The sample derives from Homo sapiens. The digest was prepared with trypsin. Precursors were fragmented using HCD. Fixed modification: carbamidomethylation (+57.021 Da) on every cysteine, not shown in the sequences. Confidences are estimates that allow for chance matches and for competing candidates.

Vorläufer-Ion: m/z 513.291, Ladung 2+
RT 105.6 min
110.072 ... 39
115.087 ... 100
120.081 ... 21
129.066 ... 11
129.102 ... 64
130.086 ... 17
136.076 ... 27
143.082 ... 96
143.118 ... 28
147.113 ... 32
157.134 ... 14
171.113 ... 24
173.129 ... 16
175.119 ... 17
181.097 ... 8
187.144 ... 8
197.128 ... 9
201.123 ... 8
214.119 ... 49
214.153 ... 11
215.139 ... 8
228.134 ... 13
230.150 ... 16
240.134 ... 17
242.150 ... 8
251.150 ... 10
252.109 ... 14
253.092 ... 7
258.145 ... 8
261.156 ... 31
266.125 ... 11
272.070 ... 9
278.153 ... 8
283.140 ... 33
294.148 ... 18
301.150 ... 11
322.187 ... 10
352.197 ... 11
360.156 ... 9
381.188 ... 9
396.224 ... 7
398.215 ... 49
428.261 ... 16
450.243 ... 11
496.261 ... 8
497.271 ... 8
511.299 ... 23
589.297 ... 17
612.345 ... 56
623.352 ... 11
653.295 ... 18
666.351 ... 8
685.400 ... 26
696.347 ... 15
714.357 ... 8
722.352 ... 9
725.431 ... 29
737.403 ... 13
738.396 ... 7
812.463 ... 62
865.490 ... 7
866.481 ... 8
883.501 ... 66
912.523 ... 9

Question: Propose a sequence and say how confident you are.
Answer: [Carbamyl]-VASLTLHNK - 99%

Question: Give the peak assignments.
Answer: imm(H) (110.072) | a1 (115.087) | y1-H2O (129.102) | y1-NH3 (130.086) | b1 (143.082) | y1 (147.113) | internal SL-CO (173.129) | internal LT-CO (187.144) | internal LT-H2O (197.128) | internal SL (201.123) | b2 (214.119) | internal LT (215.139) | internal LH (251.150) | internal HN (252.109) | y2 (261.156) | b3-H2O (283.140) | b3 (301.150) | internal TLH (352.197) | y3-NH3 (381.188) | b4-H2O (396.224) | y3 (398.215) | b5-H2O (497.271) | y4 (511.299) | y5 (612.345) | y6 (725.431) | y7 (812.463) | y8-H2O (865.490) | y8-NH3 (866.481) | y8 (883.501)

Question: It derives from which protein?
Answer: Ankycorbin (RAI14, Q9P0K7), residues 356 to 364.

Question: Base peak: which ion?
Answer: The peak at m/z 115.087 is the ion a1, which here means the first residue (V), charge 1+, minus CO.